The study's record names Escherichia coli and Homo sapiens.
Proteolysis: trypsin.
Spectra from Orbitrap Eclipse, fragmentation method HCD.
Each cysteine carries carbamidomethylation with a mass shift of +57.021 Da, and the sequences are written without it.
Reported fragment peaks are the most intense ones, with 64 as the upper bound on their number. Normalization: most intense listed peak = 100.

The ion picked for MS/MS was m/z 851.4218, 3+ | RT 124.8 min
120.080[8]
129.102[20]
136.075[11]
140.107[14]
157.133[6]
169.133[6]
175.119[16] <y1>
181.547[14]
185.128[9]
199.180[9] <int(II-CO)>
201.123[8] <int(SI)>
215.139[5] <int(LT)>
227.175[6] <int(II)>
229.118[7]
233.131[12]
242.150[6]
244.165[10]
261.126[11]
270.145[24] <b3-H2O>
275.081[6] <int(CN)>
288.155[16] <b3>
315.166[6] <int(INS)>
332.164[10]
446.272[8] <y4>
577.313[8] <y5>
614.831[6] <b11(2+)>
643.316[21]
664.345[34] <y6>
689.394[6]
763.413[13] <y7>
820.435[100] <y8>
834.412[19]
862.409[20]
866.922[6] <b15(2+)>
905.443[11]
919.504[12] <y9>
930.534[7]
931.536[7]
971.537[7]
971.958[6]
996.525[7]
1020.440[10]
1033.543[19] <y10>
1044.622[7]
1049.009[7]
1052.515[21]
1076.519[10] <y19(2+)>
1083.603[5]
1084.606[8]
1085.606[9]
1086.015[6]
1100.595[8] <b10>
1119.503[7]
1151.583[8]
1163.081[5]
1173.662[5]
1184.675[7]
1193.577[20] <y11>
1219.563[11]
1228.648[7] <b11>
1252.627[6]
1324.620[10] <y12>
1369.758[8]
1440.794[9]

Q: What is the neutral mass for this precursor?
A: 2551.244 Da [(m/z − 1.00728) × 3].

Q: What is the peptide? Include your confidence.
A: SSIINSLKQEQMCNVGVSMGLTR
Confidence: 0.99

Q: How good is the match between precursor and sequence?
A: Computed m/z 851.4258, giving -4.7 ppm error.

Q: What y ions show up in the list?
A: y1, y4, y5, y6, y7, y8, y9, y10, y11, y12 and y19.

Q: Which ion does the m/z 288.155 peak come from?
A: The peak at m/z 288.155 comes from b3, that is, the first 3 residues (SSI), charge 1+.